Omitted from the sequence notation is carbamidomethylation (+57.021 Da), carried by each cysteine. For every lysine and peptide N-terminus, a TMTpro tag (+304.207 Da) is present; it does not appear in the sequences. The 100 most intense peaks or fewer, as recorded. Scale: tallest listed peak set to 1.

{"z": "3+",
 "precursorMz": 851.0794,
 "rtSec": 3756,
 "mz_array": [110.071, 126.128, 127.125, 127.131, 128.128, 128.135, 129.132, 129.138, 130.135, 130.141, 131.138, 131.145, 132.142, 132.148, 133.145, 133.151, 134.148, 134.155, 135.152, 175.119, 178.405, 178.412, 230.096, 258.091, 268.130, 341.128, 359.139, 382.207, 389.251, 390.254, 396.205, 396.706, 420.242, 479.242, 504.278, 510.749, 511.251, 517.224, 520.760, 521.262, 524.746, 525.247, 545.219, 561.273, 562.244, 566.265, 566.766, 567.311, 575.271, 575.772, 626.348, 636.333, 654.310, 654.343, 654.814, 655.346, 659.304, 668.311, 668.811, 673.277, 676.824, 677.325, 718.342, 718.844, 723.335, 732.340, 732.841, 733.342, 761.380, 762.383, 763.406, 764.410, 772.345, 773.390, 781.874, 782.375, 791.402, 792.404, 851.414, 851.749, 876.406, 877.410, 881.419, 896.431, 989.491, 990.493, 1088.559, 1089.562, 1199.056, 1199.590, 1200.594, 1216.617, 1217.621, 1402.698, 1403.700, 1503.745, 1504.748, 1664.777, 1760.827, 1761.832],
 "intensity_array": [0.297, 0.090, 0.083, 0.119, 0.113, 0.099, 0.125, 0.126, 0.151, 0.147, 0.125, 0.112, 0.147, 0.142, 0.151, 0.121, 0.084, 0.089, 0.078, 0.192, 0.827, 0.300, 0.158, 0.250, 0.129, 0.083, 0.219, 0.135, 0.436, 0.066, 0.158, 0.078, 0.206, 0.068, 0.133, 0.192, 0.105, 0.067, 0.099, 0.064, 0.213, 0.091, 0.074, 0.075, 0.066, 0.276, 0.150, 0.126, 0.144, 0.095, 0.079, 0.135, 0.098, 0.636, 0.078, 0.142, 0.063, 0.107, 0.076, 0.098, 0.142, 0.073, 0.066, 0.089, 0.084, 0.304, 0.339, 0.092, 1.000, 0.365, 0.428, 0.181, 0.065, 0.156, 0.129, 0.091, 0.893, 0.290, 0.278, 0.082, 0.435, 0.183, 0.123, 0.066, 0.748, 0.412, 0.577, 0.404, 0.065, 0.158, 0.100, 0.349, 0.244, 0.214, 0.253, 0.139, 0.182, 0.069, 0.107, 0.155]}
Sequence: DFSHPCTWQVLDGAEDTLR
Confidence in the match: 99%
Modified residues: only the fixed ones; Formula: C105[13C]7H168N28[15N]2O36S; Mass error: +1.2 ppm; Bonds covered: 14 of 18; From protein: Haloacid dehalogenase-like hydrolase domain-containing protein 3 (HDHD3, Q9BSH5); Location: 104-122; Organism: Homo sapiens; Observed mass: 2550.216 Da
What each peak is: y7 at 761.380 | b4 at 791.402 | y9 at 989.491 | b3 at 654.343 | y10 at 1088.559 | y3 at 389.251 | y8 at 876.406 | a4 at 763.406 | y9 M+1 at 990.493 | y10 M+1 at 1089.562 | y7 M+1 at 762.383 | y11 at 1216.617 | b9²⁺ M+1 at 732.841 | b9²⁺ at 732.340 | Imm-H at 110.071 | b4 M+1 at 792.404 | b7-H2O²⁺ at 566.265 | y12 M+1 at 1403.700 | PC internal at 258.091 | y11 M+1 at 1217.621 | PCT internal at 359.139 | y12 at 1402.698 | b6²⁺ at 524.746 | b1 at 420.242 | y1 at 175.119 | y8 M+1 at 877.410 | y13 M+1 at 1504.748 | a4 M+1 at 764.410 | PC-CO internal at 230.096 | y11-NH3 at 1199.590 | b4²⁺ at 396.205 | b4-H2O at 773.390 | y15 M+1 at 1761.832 | reporter at 130.135 | reporter at 133.145 | b7-H2O²⁺ M+1 at 566.766 | reporter at 132.142 | reporter at 130.141 | b7²⁺ at 575.271 | b3 M+1 at 655.346 | reporter at 132.148 | y13 at 1503.745 | b3-H2O at 636.333 | y4 at 504.278 | b10²⁺ at 781.874 | reporter at 129.138 | b2 at 567.311 | reporter at 131.138 | reporter at 129.132 | reporter at 133.151 | reporter at 127.131 | reporter at 128.128 | reporter at 131.145 | y15 at 1760.827 | b8²⁺ at 668.311 | y11-NH3 M+1 at 1200.594 | reporter at 128.135 | PCTWQ internal at 673.277 | b7²⁺ M+1 at 575.772 | b9²⁺ M+2 at 733.342 | b10²⁺ M+1 at 782.375 | b6²⁺ M+1 at 525.247 | reporter at 126.128 | reporter at 134.155 | reporter at 134.148 | b9-H2O²⁺ at 723.335 | PCT-H2O internal at 341.128 | reporter at 127.125 | a3 at 626.348 | b4²⁺ M+1 at 396.706 | reporter at 135.152 | b8²⁺ M+1 at 668.811 | PCTW internal at 545.219 | y3 M+1 at 390.254 | PCTWQV internal at 772.345 | b8-H2O²⁺ at 659.304

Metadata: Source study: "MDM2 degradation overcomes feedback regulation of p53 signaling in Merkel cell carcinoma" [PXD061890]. Sample origin: Homo sapiens. The protein sample was treated with trypsin for digestion. Spectra were acquired by HCD fragmentation; the instrument was Orbitrap Fusion Lumos.